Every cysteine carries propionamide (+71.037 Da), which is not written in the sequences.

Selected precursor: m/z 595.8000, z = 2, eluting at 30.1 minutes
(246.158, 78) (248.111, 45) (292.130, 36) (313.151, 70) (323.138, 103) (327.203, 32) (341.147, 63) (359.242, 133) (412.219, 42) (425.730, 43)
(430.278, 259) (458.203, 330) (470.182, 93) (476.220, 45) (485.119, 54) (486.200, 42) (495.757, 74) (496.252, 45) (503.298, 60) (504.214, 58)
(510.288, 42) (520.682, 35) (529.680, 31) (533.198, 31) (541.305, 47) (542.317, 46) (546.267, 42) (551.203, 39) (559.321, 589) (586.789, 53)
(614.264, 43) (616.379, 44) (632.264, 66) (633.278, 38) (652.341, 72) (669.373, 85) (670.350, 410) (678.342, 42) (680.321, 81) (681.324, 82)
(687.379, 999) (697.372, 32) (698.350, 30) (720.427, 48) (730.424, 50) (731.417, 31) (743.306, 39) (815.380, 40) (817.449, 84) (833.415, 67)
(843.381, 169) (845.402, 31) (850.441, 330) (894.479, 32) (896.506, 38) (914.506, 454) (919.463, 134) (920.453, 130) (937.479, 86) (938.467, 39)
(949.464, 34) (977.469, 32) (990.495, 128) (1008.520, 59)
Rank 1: (-18.01)-EAASYQEALAR
Est. probability: 75%
Runners-up: something else (25%)
Precursor neutral mass: 1189.585 Da
Peaks accounted for:
mz,ion
246.158,y2
292.130,internal YQ
313.151,a4
323.138,b4-H2O
341.147,b4
359.242,y3
425.730,y7^2
430.278,y4
486.200,b5-H2O
495.757,y9-H2O^2
496.252,y9-NH3^2
504.214,b5
541.305,y5-H2O
559.321,y5
586.789,parent-H2O^2
614.264,b6-H2O
632.264,b6
669.373,y6-H2O
670.350,y6-NH3
687.379,y6
743.306,b7-H2O
833.415,y7-NH3
850.441,y7
919.463,y8-H2O
920.453,y8-NH3
937.479,y8
990.495,y9-H2O
1008.520,y9

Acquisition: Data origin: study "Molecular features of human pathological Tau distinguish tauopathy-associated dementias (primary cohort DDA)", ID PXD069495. Organism: Homo sapiens. Sample details: material: cerebral cortex; clinical group: chronic traumatic encephalopathy; extract: sarkosyl-insoluble fraction. Digestion was done with trypsin. Spectrometer: timsTOF Pro.